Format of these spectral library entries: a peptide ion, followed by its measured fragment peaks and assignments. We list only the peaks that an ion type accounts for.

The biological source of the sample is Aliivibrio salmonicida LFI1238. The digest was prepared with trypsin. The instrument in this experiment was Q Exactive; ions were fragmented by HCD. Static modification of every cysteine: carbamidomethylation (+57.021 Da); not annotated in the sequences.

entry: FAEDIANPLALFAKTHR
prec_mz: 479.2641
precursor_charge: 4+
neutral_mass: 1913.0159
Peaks
158.092|13.1 (y1-NH3);175.119|100.0 (y1);191.118|64.3 (a2);219.113|51.9 (b2);282.181|58.7 (int(PLA));300.156|12.5 (int(DIA));312.178|28.9 (y2);316.114|37.4 (int(AED));332.197|14.1 (int(ALF));348.155|19.3 (b3)
380.218|20.3 (y6²⁺);385.234|30.7 (y10³⁺);395.266|11.5 (int(PLAL));413.225|49.2 (y3);429.199|11.3 (int(AEDI));436.758|23.0 (y7²⁺);463.182|56.2 (b4);472.278|81.8 (y8²⁺);528.820|44.6 (y9²⁺);541.325|22.9 (y4)
548.272|25.1 (a5);576.269|19.8 (b5);577.346|99.1 (y10²⁺);612.359|54.7 (y5);647.302|9.8 (b6);759.426|65.8 (y6);872.510|30.3 (y7);943.549|66.4 (y8);1056.634|14.6 (y9)
Reliability: 99%

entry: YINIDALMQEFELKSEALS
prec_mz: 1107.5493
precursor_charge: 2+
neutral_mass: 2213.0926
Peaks
201.123|6.5 (y2-H2O);219.134|5.4 (y2);249.159|100.0 (a2);277.154|66.2 (b2);288.119|25.3 (int(SEA));300.155|26.2 (int(IDA));341.218|5.5 (int(INI));343.161|26.6 (int(NID));391.197|90.7 (b3);401.202|5.9 (y4-H2O)
414.199|21.4 (int(NIDA));416.214|13.3 (int(KSEA));431.196|4.4 (int(DALM));476.287|5.6 (a4);504.280|12.2 (b4);619.307|4.9 (b5);634.340|28.7 (y6);673.321|12.7 (b6-NH3);690.347|20.5 (b6);747.423|16.9 (y7)
803.424|6.0 (b7);1062.518|9.4 (b9);1262.622|4.5 (y11-H2O);1411.674|6.1 (y12);1412.671|6.1 (y12 M+1);1524.771|4.9 (y13);1710.829|5.3 (y15)
Reliability: 99%

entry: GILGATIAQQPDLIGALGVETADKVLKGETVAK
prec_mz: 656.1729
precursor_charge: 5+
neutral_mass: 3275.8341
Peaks
230.113|19.3 (int(GAT));242.149|33.7 (int(LGA));284.197|20.0 (b3);286.140|11.1 (int(GVE));299.171|16.2 (int(GALG));313.187|22.3 (int(IAQ));326.171|70.5 (int(PDL));328.161|10.5 (int(AQQ));343.198|12.4 (int(DKV));384.260|13.9 (a5)
412.257|9.2 (b5);414.234|9.4 (int(TIAQ));418.266|11.3 (y4);439.255|11.3 (int(PDLI));495.291|9.7 (b6-H2O);536.839|8.5 (y10²⁺);537.342|10.7 (y10²⁺ M+1);548.975|8.1 (y16³⁺);604.330|21.7 (y6);608.376|19.6 (b7-H2O)
679.411|8.1 (b8-H2O);680.396|11.0 (y13²⁺);680.897|14.2 (y13²⁺ M+1);732.422|9.7 (y7);735.911|14.2 (y14-H2O²⁺);744.917|30.0 (y14²⁺);775.440|20.8 (y23³⁺);794.449|8.6 (y15²⁺);794.950|9.8 (y15²⁺ M+1);814.452|8.2 (y16-NH3²⁺)
822.962|73.5 (y16²⁺);845.506|12.2 (y8);879.504|19.1 (y17²⁺);880.009|24.6 (y17²⁺ M+1);915.022|18.0 (y18²⁺);943.533|100.0 (y19²⁺);998.545|9.3 (y30³⁺);1000.075|32.4 (y20²⁺);1056.617|8.9 (y21²⁺);1162.657|10.3 (y23²⁺)
1163.157|26.6 (y23²⁺ M+1);1187.699|8.0 (y11);1359.779|8.3 (y13);1488.815|11.3 (y14)
Reliability: 99%

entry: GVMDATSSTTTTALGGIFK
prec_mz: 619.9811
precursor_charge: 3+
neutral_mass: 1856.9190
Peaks
129.102|100.0 (a2);130.086|23.3 (y1-NH3);147.113|39.7 (y1);157.097|26.8 (b2);204.134|5.2 (y3²⁺);228.134|21.0 (int(LGG));242.150|6.3 (int(ALG));276.170|5.8 (y2-H2O);294.181|39.5 (y2);318.112|13.0 (int(MDA))
341.218|7.1 (int(LGGI));464.287|12.3 (y4);521.308|49.3 (y5);634.392|39.9 (y6);705.430|29.5 (y7);806.479|23.8 (y8);907.525|18.0 (y9);1008.574|9.7 (y10)
Reliability: 99%

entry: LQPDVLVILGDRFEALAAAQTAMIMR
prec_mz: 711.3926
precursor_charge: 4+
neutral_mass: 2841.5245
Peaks
214.155|7.7 (a2);225.123|48.4 (b2-NH3);242.149|92.8 (b2);256.165|6.3 (int(ALA));306.159|11.2 (y2);312.155|100.0 (int(PDV));316.166|6.0 (int(AMI));326.243|7.9 (int(LVI));328.186|6.6 (int(DVL));416.712|11.0 (y7-H2O²⁺)
419.242|9.6 (y3);425.239|50.2 (int(PDVL));524.306|39.7 (int(PDVLV));550.283|42.1 (y4);621.319|56.3 (y5);637.391|21.5 (int(PDVLVI));722.367|86.7 (y6);765.448|7.0 (b7);850.425|36.5 (y7);921.462|38.8 (y8)
926.459|20.4 (y17²⁺);983.004|11.8 (y18²⁺);992.502|21.2 (y9);1030.539|24.8 (y19-H2O²⁺);1039.545|12.9 (y19²⁺);1063.540|20.5 (y10);1080.563|8.7 (y20-NH3²⁺);1089.084|12.1 (y20²⁺)
Reliability: 90%